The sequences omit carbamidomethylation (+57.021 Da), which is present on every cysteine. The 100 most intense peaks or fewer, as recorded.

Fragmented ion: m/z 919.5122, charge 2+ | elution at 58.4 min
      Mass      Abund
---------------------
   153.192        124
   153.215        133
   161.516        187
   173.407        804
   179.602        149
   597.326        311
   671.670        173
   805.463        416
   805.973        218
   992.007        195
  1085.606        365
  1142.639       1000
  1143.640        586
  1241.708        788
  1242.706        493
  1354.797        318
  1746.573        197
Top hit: DLPSAIVGGLEVAAWLAR
Probability: 0.90
Runners-up: n/a
Modifications: none; Mass error: +0.0 ppm; Matched intensity: 66%; Bond coverage: 5 of 17; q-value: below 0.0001; Order not fixed by the main ion series: D1-L2, P3-A5, G9-R18
Labelled peaks:
y11	1142.639
y12	1241.708
y11 iso1	1143.640
y12 iso1	1242.706
y16^2	805.463
y10	1085.606
y13	1354.797
b6	597.326

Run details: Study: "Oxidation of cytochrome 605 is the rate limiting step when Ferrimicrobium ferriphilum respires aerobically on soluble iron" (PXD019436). Organism of origin: Ferrimicrobium acidiphilum DSM 19497. Recorded for this sample: strain: DSM 19497; material: cells. The proteins had been digested by trypsin. Acquisition details: instrument Orbitrap Fusion, fragmentation HCD.